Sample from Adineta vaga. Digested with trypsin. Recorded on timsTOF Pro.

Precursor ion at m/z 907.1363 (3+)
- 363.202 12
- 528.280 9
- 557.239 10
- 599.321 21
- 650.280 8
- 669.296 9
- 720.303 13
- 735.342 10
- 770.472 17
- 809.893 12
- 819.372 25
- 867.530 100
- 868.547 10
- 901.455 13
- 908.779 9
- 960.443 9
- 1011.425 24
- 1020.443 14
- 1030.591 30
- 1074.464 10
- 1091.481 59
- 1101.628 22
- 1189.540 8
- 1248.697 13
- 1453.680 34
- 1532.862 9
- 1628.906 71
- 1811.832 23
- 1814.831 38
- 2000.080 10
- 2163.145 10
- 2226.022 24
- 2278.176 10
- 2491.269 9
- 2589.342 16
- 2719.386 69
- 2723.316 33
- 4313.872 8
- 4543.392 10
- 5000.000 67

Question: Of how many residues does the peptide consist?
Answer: Peptide length = 25 residues.

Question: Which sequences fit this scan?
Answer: MPNVDYVSNAPPSVFAYPPALVDKK 0.98

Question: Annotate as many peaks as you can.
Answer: 528.280 = internal PPSVF, 557.239 = b5, 599.321 = internal PPSVFA, 720.303 = b6, 770.472 = y7, 819.372 = b7, 867.530 = y8, 901.455 = p-NH3^3, 1020.443 = b9, 1030.591 = y9, 1074.464 = b10-NH3, 1091.481 = b10, 1101.628 = y10, 1248.697 = y11, 1453.680 = b14-H2O, 1628.906 = y15, 2000.080 = y19, 2163.145 = y20, 2278.176 = y21, 2491.269 = y23, 2719.386 = p